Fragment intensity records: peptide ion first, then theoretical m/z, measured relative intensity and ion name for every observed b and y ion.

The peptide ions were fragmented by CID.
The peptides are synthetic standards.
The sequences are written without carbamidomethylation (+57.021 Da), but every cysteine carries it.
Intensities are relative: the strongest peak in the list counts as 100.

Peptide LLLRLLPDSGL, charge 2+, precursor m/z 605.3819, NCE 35
(1078.662, 2) "b(10)"
(1021.640, 2) "b(9)"
(983.588, 3) "y(9)"
(934.608, 3) "b(8)"
(819.581, 1) "b(7)"
(722.529, 100) "b(6)"
(714.403, 2) "y(7)"
(548.840, 1) "y(10)++"
(539.835, 6) "b(10)++"
(511.324, 5) "b(9)++"
(496.361, 5) "b(4)"
(488.235, 89) "y(5)"
(276.155, 1) "y(3)"

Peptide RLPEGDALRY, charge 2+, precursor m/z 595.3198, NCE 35
(1033.531, 10) "y(9)"
(1008.559, 1) "b(9)"
(920.447, 22) "y(8)"
(852.457, 14) "b(8)"
(823.394, 2) "y(7)"
(739.373, 15) "b(7)"
(694.352, 18) "y(6)"
(668.336, 100) "b(6)"
(637.330, 1) "y(5)"
(553.309, 2) "b(5)"
(522.303, 95) "y(4)"
(504.783, 25) "b(9)++"
(496.288, 25) "b(4)"
(460.727, 5) "y(8)++"
(451.266, 2) "y(3)"
(370.190, 1) "b(7)++"
(338.182, 2) "y(2)"
(270.192, 6) "b(2)"
(182.081, 1) "y(1)"

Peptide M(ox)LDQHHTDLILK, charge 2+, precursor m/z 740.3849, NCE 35
(1333.657, 18) "b(11)"
(1220.573, 64) "b(10)"
(1219.643, 14) "y(10)"
(1107.489, 23) "b(9)"
(1104.616, 18) "y(9)"
(994.405, 77) "b(8)"
(976.557, 45) "y(8)"
(879.378, 9) "b(7)"
(839.499, 59) "y(7)"
(778.330, 18) "b(6)"
(702.440, 45) "y(6)"
(667.332, 77) "b(11)++"
(666.867, 5) "y(11)++"
(641.271, 23) "b(5)"
(610.790, 100) "b(10)++"
(601.392, 27) "y(5)"
(554.248, 77) "b(9)++"
(552.812, 14) "y(9)++"
(504.212, 9) "b(4)"
(497.706, 23) "b(8)++"
(488.782, 9) "y(8)++"
(486.365, 77) "y(4)"
(376.154, 14) "b(3)"
(373.281, 14) "y(3)"
(261.127, 14) "b(2)"
(260.197, 27) "y(2)"

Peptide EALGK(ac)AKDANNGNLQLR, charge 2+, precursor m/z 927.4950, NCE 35
(1679.871, 6) "b(16)"
(1566.787, 2) "b(15)"
(1540.819, 5) "y(14)"
(1483.798, 2) "y(13)"
(1438.729, 5) "b(14)"
(1325.644, 2) "b(13)"
(1313.692, 60) "y(12)"
(1242.655, 61) "y(11)"
(1211.601, 2) "b(12)"
(1154.580, 7) "b(11)"
(1114.560, 100) "y(10)"
(1040.537, 10) "b(10)"
(999.533, 86) "y(9)"
(862.974, 45) "y(16)++"
(855.457, 37) "b(8)"
(840.439, 2) "b(16)++"
(827.455, 61) "y(15)++"
(814.453, 24) "y(7)"
(770.913, 68) "y(14)++"
(742.402, 7) "y(13)++"
(740.430, 16) "b(7)"
(719.868, 2) "b(14)++"
(700.410, 27) "y(6)"
(663.326, 1) "b(13)++"
(657.350, 9) "y(12)++"
(643.389, 7) "y(5)"
(621.831, 3) "y(11)++"
(612.335, 10) "b(6)"
(577.794, 2) "b(11)++"
(557.784, 1) "y(10)++"
(541.298, 9) "b(5)"
(529.346, 17) "y(4)"
(500.270, 2) "y(9)++"
(464.752, 2) "y(8)++"
(428.232, 4) "b(8)++"
(416.262, 15) "y(3)"
(371.193, 7) "b(4)"
(314.171, 3) "b(3)"
(288.203, 4) "y(2)"

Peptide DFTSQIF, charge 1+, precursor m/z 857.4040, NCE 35
(692.325, 100) "b(6)"
(595.309, 5) "y(5)"
(579.241, 15) "b(5)"
(494.261, 1) "y(4)"
(451.182, 1) "b(4)"
(407.229, 2) "y(3)"
(364.150, 4) "b(3)"

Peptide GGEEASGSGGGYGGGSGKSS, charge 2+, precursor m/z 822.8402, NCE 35
(1452.599, 6) "b(18)"
(1401.588, 4) "y(17)"
(1324.504, 8) "b(17)"
(1272.545, 27) "y(16)"
(1267.482, 18) "b(16)"
(1201.508, 81) "y(15)"
(1180.450, 11) "b(15)"
(1123.429, 10) "b(14)"
(1114.476, 86) "y(14)"
(1066.407, 12) "b(13)"
(1057.454, 43) "y(13)"
(1009.386, 49) "b(12)"
(970.422, 69) "y(12)"
(913.401, 44) "y(11)"
(856.380, 25) "y(10)"
(846.322, 11) "b(11)"
(799.358, 21) "y(9)"
(794.330, 11) "y(19)++"
(789.301, 6) "b(10)"
(770.319, 100) "b(19)++"
(765.819, 7) "y(18)++"
(732.279, 11) "b(9)"
(726.803, 19) "b(18)++"
(701.297, 17) "y(17)++"
(675.258, 20) "b(8)"
(636.776, 20) "y(16)++"
(636.295, 85) "y(8)"
(601.258, 3) "y(15)++"
(588.226, 9) "b(7)"
(579.273, 24) "y(7)"
(531.205, 26) "b(6)"
(522.252, 15) "y(6)"
(485.715, 4) "y(12)++"
(465.230, 11) "y(5)"
(444.173, 23) "b(5)"
(378.198, 11) "y(4)"
(373.135, 11) "b(4)"
(321.177, 3) "y(3)"
(244.093, 4) "b(3)"

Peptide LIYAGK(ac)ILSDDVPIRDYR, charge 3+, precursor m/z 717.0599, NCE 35
(1330.725, 5) "b(12)"
(1231.657, 2) "b(11)"
(1116.630, 1) "b(10)"
(1018.544, 4) "y(17)++"
(1001.603, 2) "b(9)"
(962.002, 100) "y(16)++"
(918.516, 1) "y(7)"
(914.571, 8) "b(8)"
(906.499, 13) "b(16)++"
(880.471, 59) "y(15)++"
(844.952, 35) "y(14)++"
(816.441, 14) "y(13)++"
(801.487, 7) "b(7)"
(731.388, 12) "y(12)++"
(688.403, 9) "b(6)"
(674.846, 26) "y(11)++"
(618.304, 14) "y(10)++"
(574.788, 11) "y(9)++"
(518.297, 1) "b(5)"
(517.275, 5) "y(8)++"
(461.276, 5) "b(4)"
(459.761, 13) "y(7)++"
(410.227, 10) "y(6)++"
(390.239, 7) "b(3)"
(344.705, 2) "b(6)++"
(338.182, 21) "y(2)"
(227.175, 7) "b(2)"

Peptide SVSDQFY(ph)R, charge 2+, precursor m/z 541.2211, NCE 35
(907.323, 2) "b(7)"
(895.335, 100) "y(6)"
(808.303, 15) "y(5)"
(693.276, 6) "y(4)"
(664.294, 3) "b(6)"
(565.217, 19) "y(3)"
(517.225, 6) "b(5)"
(497.705, 3) "y(7)++"
(448.171, 58) "y(6)++"
(418.149, 10) "y(2)"
(389.167, 4) "b(4)"
(347.141, 3) "y(4)++"
(274.140, 4) "b(3)"
(187.108, 16) "b(2)"
(175.119, 1) "y(1)"

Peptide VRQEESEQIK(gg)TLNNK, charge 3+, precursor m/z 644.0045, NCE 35
(1341.676, 2) "b(10)"
(1099.538, 57) "b(9)"
(1072.611, 7) "y(8)"
(986.454, 65) "b(8)"
(944.552, 26) "y(7)"
(915.969, 1) "y(14)++"
(892.450, 16) "b(14)++"
(858.395, 46) "b(7)"
(837.918, 4) "y(13)++"
(835.429, 29) "b(13)++"
(831.468, 91) "y(6)"
(778.407, 26) "b(12)++"
(773.889, 5) "y(12)++"
(729.353, 22) "b(6)"
(721.865, 10) "b(11)++"
(709.368, 2) "y(11)++"
(671.341, 23) "b(10)++"
(601.330, 5) "y(9)++"
(589.330, 100) "y(5)"
(550.273, 39) "b(9)++"
(536.809, 15) "y(8)++"
(513.278, 31) "b(4)"
(493.731, 39) "b(8)++"
(488.283, 26) "y(4)"
(472.780, 20) "y(7)++"
(429.701, 11) "b(7)++"
(416.238, 25) "y(6)++"
(384.235, 6) "b(3)"
(375.199, 38) "y(3)"
(365.180, 3) "b(6)++"
(261.156, 13) "y(2)"
(257.143, 5) "b(4)++"
(256.177, 4) "b(2)"
(244.645, 5) "y(4)++"

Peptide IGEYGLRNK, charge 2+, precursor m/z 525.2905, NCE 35
(936.490, 17) "y(8)"
(903.468, 15) "b(8)"
(879.468, 7) "y(7)"
(789.425, 16) "b(7)"
(750.426, 55) "y(6)"
(633.324, 2) "b(6)"
(587.362, 64) "y(5)"
(530.341, 5) "y(4)"
(520.240, 9) "b(5)"
(468.749, 100) "y(8)++"
(463.219, 12) "b(4)"
(452.238, 5) "b(8)++"
(440.238, 41) "y(7)++"
(417.257, 20) "y(3)"
(395.216, 3) "b(7)++"
(375.716, 36) "y(6)++"
(300.155, 24) "b(3)"
(294.185, 5) "y(5)++"
(265.674, 1) "y(4)++"
(261.156, 9) "y(2)"
(171.113, 13) "b(2)"

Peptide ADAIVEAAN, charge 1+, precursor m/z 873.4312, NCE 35
(802.394, 1) "y(8)"
(741.378, 100) "b(8)"
(670.341, 37) "b(7)"
(599.304, 15) "b(6)"
(470.261, 4) "b(5)"
(371.193, 3) "b(4)"

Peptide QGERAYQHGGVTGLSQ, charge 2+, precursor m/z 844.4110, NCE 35
(1541.745, 1) "b(15)"
(1454.714, 4) "b(14)"
(1373.692, 3) "y(13)"
(1341.629, 2) "b(13)"
(1284.608, 5) "b(12)"
(1217.591, 4) "y(12)"
(1183.560, 36) "b(11)"
(1146.554, 6) "y(11)"
(1084.492, 5) "b(10)"
(1027.470, 13) "b(9)"
(983.490, 5) "y(10)"
(970.449, 46) "b(8)"
(855.432, 30) "y(9)"
(833.390, 8) "b(7)"
(780.382, 18) "y(15)++"
(771.376, 89) "b(15)++"
(751.871, 6) "y(14)++"
(727.860, 100) "b(14)++"
(718.373, 41) "y(8)"
(705.331, 44) "b(6)"
(687.350, 11) "y(13)++"
(671.318, 35) "b(13)++"
(661.352, 5) "y(7)"
(642.808, 14) "b(12)++"
(609.299, 1) "y(12)++"
(604.330, 4) "y(6)"
(592.284, 17) "b(11)++"
(542.268, 9) "b(5)"
(514.239, 5) "b(9)++"
(505.262, 19) "y(5)"
(485.728, 9) "b(8)++"
(471.231, 3) "b(4)"
(428.220, 3) "y(9)++"
(404.214, 5) "y(4)"
(347.193, 2) "y(3)"
(315.130, 1) "b(3)"

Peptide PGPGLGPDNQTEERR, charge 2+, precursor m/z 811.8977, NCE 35
(1448.676, 19) "b(14)"
(1371.661, 1) "y(12)"
(1292.575, 14) "b(13)"
(1201.556, 4) "y(10)"
(1163.533, 10) "b(12)"
(1144.534, 3) "y(9)"
(1047.481, 2) "y(8)"
(1034.490, 2) "b(11)"
(933.442, 36) "b(10)"
(932.454, 100) "y(7)"
(805.384, 2) "b(9)"
(763.371, 19) "y(14)++"
(734.861, 40) "y(13)++"
(724.842, 7) "b(14)++"
(691.341, 98) "b(8)"
(690.353, 4) "y(5)"
(686.334, 7) "y(12)++"
(657.823, 6) "y(11)++"
(601.281, 8) "y(10)++"
(589.305, 1) "y(4)"
(576.314, 3) "b(7)"
(572.771, 4) "y(9)++"
(479.261, 7) "b(6)"
(460.263, 11) "y(3)"
(422.240, 19) "b(5)"
(331.220, 12) "y(2)"
(309.156, 4) "b(4)"

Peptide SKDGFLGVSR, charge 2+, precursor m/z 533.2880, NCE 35
(891.457, 2) "b(9)"
(850.442, 100) "y(8)"
(804.425, 6) "b(8)"
(735.415, 46) "y(7)"
(705.357, 2) "b(7)"
(678.393, 10) "y(6)"
(648.335, 12) "b(6)"
(489.772, 8) "y(9)++"
(446.232, 3) "b(9)++"
(418.241, 33) "y(4)"
(388.183, 2) "b(4)"
(361.219, 4) "y(3)"
(331.161, 14) "b(3)"
(262.151, 6) "y(2)"
(216.134, 17) "b(2)"
(175.119, 3) "y(1)"